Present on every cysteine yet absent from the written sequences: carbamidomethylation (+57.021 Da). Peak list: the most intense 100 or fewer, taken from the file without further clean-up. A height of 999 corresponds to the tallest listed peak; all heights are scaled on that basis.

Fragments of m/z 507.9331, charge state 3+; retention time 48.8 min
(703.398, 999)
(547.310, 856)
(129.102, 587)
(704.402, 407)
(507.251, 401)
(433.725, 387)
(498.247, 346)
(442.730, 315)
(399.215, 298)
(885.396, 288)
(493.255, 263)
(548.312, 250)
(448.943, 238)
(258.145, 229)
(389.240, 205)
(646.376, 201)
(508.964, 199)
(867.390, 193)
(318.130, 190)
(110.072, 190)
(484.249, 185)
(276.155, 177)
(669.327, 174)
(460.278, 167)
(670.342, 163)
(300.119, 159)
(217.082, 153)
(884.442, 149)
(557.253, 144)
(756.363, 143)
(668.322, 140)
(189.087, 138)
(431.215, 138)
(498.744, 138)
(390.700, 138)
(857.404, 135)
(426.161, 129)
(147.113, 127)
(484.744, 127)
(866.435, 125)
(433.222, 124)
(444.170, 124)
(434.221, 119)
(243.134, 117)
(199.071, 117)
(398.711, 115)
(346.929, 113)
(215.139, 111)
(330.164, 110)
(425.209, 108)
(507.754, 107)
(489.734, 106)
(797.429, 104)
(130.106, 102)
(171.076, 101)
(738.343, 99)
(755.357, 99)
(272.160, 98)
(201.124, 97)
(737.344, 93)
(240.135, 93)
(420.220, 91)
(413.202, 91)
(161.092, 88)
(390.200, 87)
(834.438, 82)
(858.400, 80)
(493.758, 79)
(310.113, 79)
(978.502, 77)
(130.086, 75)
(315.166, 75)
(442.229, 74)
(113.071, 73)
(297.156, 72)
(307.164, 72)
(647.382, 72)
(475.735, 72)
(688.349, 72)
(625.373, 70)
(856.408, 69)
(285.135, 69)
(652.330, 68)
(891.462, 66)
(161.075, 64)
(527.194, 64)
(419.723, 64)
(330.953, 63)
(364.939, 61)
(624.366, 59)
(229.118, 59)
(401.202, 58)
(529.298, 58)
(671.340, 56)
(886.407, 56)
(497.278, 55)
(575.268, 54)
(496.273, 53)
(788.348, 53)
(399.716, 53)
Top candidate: TSELLSGMGVSALEK
Conf.: very high, 99%
Calculated monoisotopic mass: 1520.7756 Da
Mass error: +1.2 ppm
Protein match: S-phase kinase-associated protein 2 (SKP2, Q13309)
Species: Homo sapiens
Peaks accounted for:
y1-H2O: 129.102
y1-NH3: 130.086
y1-H2O isotope: 130.106
y1: 147.113
a2: 161.092
b2-H2O: 171.076
b2: 189.087
y2-H2O: 258.145
int SAL: 272.160
y2: 276.155
b3-H2O: 300.119
int GVSA: 315.166
b3: 318.130
int SEL: 330.164
y3: 389.240
int SALE: 401.202
b4-H2O: 413.202
b4: 431.215
y4: 460.278
y5-H2O: 529.298
y5: 547.310
y5 isotope: 548.312
y6: 646.376
y6 isotope: 647.382
b7-H2O: 670.342
b7-H2O isotope: 671.340
b7: 688.349
y7: 703.398
y7 isotope: 704.402
y8: 834.438
y9: 891.462
y10: 978.502

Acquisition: Material from Homo sapiens was analysed. Enzyme: trypsin. MS/MS fragmentation: HCD.